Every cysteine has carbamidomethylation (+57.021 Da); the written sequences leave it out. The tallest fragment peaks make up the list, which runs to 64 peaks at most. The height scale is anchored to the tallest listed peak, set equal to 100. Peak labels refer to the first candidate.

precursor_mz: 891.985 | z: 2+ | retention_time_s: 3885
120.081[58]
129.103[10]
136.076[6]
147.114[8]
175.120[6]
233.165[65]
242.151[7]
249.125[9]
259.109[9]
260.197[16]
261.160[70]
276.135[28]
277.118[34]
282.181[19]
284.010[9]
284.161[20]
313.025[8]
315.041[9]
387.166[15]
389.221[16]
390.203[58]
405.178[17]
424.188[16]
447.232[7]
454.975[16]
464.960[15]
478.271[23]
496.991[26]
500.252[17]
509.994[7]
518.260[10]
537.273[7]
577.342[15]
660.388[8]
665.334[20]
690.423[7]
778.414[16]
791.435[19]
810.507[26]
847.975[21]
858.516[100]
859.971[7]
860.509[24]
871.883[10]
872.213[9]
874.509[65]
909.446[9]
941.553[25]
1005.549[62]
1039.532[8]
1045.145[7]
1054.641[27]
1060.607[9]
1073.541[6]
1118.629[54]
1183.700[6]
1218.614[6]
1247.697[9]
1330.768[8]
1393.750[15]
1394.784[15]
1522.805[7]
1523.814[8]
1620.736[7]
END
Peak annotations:
m/z 147.114: y1 +K
m/z 260.197: y2 +L
m/z 478.271: y4 +SM
m/z 577.342: y5 +V
m/z 690.423: y6 +L
m/z 858.516: y8 +PA
m/z 1005.549: y9 +M[+15.9949]
m/z 1118.629: y10 +L
m/z 1393.750: y12 +FQ
m/z 1522.805: y13 +E
m/z 261.160: b2 +IF
m/z 390.203: b3 +E
m/z 537.273: b4 +F
m/z 665.334: b5 +Q
m/z 778.414: b6 +L
m/z 129.103: y1-H2O
m/z 941.553: y9-CH4SO
m/z 1054.641: y10-CH4SO
m/z 233.165: a2
m/z 242.151: internal QL
m/z 249.125: internal FE-CO
m/z 259.109: internal FE-H2O
m/z 276.135: internal FQ
m/z 277.118: internal FE
m/z 282.181: internal PAL
m/z 387.166: internal EFQ-H2O
m/z 389.221: internal FQL
m/z 405.178: internal EFQ
m/z 424.188: internal FEF
m/z 518.260: internal EFQL
m/z 120.081: imm F
m/z 1523.814: y13 13C
Rank 1: IFEFQLM[+15.9949]PALVSMLK
P(correct): 99%
Protein's organism: Homo sapiens
Measured neutral mass: 1781.955 Da
Residues whose order the peaks leave open: I1-F2, P8-A9, S12-M13

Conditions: Source organism: Homo sapiens. Cleaved with trypsin. The experiment used HCD for fragmentation.